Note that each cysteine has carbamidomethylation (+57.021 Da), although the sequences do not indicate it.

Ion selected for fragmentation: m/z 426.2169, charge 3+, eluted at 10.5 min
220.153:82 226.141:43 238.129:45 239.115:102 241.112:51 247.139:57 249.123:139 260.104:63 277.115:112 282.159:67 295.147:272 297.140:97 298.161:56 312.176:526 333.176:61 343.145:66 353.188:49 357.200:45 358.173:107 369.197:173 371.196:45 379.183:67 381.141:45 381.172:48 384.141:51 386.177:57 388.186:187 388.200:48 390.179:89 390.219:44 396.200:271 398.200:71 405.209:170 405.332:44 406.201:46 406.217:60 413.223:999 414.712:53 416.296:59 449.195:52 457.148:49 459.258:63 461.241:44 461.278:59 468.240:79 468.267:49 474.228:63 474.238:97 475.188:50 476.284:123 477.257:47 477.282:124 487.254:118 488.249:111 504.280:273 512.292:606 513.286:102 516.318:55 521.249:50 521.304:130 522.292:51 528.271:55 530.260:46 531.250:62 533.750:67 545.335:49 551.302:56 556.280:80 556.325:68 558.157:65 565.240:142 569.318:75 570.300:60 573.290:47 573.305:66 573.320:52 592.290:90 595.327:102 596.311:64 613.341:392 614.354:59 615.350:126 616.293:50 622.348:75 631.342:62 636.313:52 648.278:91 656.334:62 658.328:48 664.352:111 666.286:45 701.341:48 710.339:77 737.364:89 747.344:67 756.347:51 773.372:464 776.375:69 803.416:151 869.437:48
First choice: KEFVCTVTHR [0.99]
PTMs: only the fixed ones
Source protein: Immunoglobulin heavy constant mu (Ighm, P01872)
Location: 300-309
Observed mass: 1275.629 Da
Order not shown by the fragments: K1-F3, H9-R10
Assignments: {"249.123": "EF-28 internal", "260.104": "VC internal", "277.115": "EF internal", "295.147": "y2-17", "312.176": "y2", "388.186": "b3-17", "396.200": "y3-17", "405.209": "b3", "413.223": "y3", "474.238": "b8-18^2", "476.284": "a4", "487.254": "b4-17", "504.280": "b4", "512.292": "y4", "595.327": "y5-18", "596.311": "y5-17", "613.341": "y5", "747.344": "b6-18", "756.347": "y6-17", "773.372": "y6"}

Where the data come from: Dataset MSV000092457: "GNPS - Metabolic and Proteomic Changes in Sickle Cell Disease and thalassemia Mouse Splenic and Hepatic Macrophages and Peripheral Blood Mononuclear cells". The origin of the sample is Mus musculus. Peptides were generated by digestion with trypsin. Spectrometer: timsTOF Pro 2.